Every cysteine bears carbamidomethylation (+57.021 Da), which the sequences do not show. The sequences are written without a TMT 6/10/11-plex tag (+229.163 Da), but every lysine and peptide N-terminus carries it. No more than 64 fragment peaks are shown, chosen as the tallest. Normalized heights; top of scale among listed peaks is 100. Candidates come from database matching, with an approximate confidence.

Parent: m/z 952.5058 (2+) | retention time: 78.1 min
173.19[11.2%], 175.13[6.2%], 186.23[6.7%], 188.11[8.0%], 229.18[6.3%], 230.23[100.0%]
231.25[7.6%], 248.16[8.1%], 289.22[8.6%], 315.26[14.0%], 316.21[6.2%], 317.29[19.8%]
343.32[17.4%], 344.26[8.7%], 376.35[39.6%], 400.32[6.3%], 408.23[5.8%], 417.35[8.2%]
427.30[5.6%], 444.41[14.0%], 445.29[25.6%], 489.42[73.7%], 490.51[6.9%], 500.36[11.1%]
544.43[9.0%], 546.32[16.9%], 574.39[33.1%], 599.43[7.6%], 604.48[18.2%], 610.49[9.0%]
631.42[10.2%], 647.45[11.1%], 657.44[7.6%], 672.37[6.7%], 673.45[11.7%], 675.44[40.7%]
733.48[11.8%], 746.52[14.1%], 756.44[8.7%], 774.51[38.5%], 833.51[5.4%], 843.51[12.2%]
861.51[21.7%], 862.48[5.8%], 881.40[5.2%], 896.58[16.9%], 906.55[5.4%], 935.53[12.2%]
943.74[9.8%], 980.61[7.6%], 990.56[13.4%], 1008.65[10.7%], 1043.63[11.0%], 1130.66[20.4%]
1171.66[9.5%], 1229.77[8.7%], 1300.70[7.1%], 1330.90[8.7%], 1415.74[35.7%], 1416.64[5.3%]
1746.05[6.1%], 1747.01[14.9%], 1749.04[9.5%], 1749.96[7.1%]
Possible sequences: {"SQETVSFYEDLK": "confident, 99%"}
Monoisotopic mass: 1902.9981 Da; Intensity explained: 63%; Bond coverage: 11 of 11; Taxon: Homo sapiens; Cleavage: one end was not made by the enzyme; Stretches of unproven order: none
Explained peaks: 289.22 is a1 | 317.29 is b1 | 376.35 is y1 | 417.35 is a2 | 427.30 is b2-H2O | 445.29 is b2 | 489.42 is y2 | 490.51 is y2 isotope | 546.32 is a3 | 574.39 is b3 | 604.48 is y3 | 647.45 is a4 | 657.44 is b4-H2O | 675.44 is b4 | 733.48 is y4 | 746.52 is a5 | 756.44 is b5-H2O | 774.51 is b5 | 833.51 is a6 | 843.51 is b6-H2O | 861.51 is b6 | 862.48 is b6 isotope | 896.58 is y5 | 943.74 is prec-H2O++ | 980.61 is a7 | 990.56 is b7-H2O | 1008.65 is b7 | 1043.63 is y6 | 1130.66 is y7 | 1171.66 is b8 | 1229.77 is y8 | 1300.70 is b9 | 1330.90 is y9 | 1415.74 is b10 | 1416.64 is b10 isotope

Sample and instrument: This sample is of Homo sapiens origin. The protein sample was treated with trypsin for digestion. Precursors were fragmented using HCD; instrument: Orbitrap Fusion. Fragment m/z values are accurate only to about 0.5.